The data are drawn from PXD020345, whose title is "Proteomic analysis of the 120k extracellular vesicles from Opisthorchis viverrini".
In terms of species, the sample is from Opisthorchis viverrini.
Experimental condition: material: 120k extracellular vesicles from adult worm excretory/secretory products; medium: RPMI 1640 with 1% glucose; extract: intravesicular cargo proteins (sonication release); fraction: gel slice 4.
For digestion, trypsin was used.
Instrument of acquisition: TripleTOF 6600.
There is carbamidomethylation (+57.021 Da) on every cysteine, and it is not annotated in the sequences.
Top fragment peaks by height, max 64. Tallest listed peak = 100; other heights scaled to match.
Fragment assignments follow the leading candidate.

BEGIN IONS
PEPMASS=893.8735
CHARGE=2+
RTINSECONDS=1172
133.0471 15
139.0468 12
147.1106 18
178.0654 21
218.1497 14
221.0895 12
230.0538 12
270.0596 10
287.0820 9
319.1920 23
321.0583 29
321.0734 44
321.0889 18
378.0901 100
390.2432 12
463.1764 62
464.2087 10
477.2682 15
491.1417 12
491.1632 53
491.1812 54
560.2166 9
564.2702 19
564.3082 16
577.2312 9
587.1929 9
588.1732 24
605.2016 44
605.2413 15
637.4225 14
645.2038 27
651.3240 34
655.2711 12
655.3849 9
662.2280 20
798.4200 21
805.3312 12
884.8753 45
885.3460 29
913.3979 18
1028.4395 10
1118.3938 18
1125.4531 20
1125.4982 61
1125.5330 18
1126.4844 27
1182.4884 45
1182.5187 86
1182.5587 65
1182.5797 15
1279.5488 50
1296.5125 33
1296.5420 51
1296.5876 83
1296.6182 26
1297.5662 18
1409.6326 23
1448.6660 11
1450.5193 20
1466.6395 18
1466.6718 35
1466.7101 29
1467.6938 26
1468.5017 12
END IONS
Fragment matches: 378.0901 is b3, 1182.5187 is y12, 1296.5876 is y13, 463.1764 is a4, 1125.4982 is y11, 491.1812 is b4, 1279.5488 is y13-NH3, 884.8753 is prec-H2O^2, 321.0734 is b2, 605.2016 is b5, 1466.6718 is y15, 651.3240 is y7, 885.3460 is prec-NH3^2, 645.2038 is b6-NH3, 1126.4844 is y11 isotope, 1467.6938 is y15 isotope, 588.1732 is b5-NH3, 1409.6326 is y14, 319.1920 is y3, 798.4200 is y8, 1450.5193 is b14-H2O, 662.2280 is b6, 913.3979 is y9, 1118.3938 is b10-H2O, 147.1106 is y1, 564.3082 is y6, 133.0471 is a1, 477.2682 is y5, 218.1497 is y2, 1468.5017 is b14, 805.3312 is y16-NH3^2, 390.2432 is y4, 1448.6660 is y15-H2O, 1028.4395 is y10, 587.1929 is b5-H2O
Interpretation: CCGINGPDDFSSSATAK [confident]
Modifications: only the fixed ones
Chemical formula: C71H111N21O29S2
Monoisotopic mass: 1785.7298 Da
Cleavages seen: 15 of 16
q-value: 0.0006